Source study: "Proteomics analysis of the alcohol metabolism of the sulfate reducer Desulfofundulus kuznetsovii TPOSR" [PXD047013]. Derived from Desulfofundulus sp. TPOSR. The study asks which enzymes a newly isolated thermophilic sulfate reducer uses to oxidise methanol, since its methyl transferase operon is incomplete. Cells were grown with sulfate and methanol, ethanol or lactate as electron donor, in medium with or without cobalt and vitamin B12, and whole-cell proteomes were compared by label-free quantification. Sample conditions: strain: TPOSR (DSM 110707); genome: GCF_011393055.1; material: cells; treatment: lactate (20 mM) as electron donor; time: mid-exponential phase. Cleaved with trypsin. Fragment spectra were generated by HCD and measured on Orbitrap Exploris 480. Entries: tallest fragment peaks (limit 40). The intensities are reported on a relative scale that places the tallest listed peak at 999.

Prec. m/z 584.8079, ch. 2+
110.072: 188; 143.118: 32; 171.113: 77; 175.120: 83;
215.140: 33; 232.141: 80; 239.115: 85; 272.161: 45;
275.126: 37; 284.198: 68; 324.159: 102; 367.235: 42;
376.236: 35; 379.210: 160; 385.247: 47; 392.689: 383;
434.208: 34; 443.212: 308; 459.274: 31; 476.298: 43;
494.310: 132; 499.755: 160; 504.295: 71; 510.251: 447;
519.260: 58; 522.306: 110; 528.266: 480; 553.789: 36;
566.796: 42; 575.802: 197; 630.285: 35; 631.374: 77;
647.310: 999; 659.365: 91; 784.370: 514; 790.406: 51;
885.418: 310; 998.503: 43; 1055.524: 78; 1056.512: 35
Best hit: LGLTHHMFGR
Chance of being right: 0.99
Modified residues: none; Mass error: +3.5 ppm; Intensity explained: 96%; Source protein: sulfate adenylyltransferase (SAMN02745219_03055, A0A1M6L4S9); Specificity: one end was not made by the enzyme; Order taken from the database: none
Peaks accounted for:
647.310 → y5+
784.370 → y6+
528.266 → y9++
510.251 → y4+
392.689 → y6++
885.418 → y7+
443.212 → y7++
575.802 → precursor-H2O++
110.072 → imm(H)
379.210 → y3+
499.755 → y8++
494.310 → a5+
522.306 → b5+
324.159 → y5++
659.365 → b6+
239.115 → int(TH)
175.120 → y1+
232.141 → y2+
1055.524 → y9+
631.374 → a6+
171.113 → b2+
504.295 → b5-H2O+
284.198 → b3+
519.260 → y9-H2O++
790.406 → b7+
385.247 → b4+
272.161 → int(GLT)
998.503 → y8+
367.235 → b4-H2O+
275.126 → int(HH)
630.285 → y5-NH3+
434.208 → y7-H2O++
215.140 → int(LT)
143.118 → a2+